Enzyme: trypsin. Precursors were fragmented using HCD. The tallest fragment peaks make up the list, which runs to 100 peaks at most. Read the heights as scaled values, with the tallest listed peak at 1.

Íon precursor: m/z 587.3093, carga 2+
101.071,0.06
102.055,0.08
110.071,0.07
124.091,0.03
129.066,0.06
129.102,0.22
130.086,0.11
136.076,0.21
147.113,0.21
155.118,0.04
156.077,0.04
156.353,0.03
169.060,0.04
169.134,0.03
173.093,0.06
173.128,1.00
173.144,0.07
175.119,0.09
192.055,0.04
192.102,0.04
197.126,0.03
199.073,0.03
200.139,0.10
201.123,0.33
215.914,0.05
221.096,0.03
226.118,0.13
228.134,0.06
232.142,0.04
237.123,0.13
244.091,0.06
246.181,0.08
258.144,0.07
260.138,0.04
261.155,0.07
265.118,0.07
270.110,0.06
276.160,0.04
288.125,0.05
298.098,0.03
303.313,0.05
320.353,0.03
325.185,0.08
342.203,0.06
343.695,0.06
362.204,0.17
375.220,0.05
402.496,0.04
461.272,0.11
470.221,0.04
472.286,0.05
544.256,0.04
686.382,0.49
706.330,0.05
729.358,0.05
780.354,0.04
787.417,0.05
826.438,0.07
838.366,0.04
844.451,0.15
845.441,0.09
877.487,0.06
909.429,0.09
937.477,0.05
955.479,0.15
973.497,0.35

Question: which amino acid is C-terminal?
Lysine, K.

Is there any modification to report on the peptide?
No, nothing to report.

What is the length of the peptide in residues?
Its length is 11 residues.

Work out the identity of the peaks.
147.11: y1 | 362.20: y3 | 461.27: y4 | 686.38: y6 | 343.70: y6++ | 844.45: y8 | 973.50: y9 | 201.12: b2 | 129.10: y1-H2O | 130.09: y1-NH3 | 258.14: y2-NH3 | 826.44: y8-H2O | 955.48: y9-H2O | 470.22: b5-H2O | 173.13: a2 | 200.14: int QV-CO | 226.12: int PQ | 228.13: int QV | 325.19: int PQV | 101.07: imm(Q) | 102.06: imm(E)

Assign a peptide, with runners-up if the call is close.
SIEGTPQVSQK
Probability correct: 99%
Close rivals: none

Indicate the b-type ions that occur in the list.
b2.

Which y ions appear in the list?
y1, y3, y4, y6, y8 and y9.

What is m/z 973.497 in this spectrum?
For m/z 973.497, the assignment is y9: the last 9 residues (EGTPQVSQK), charge 1+.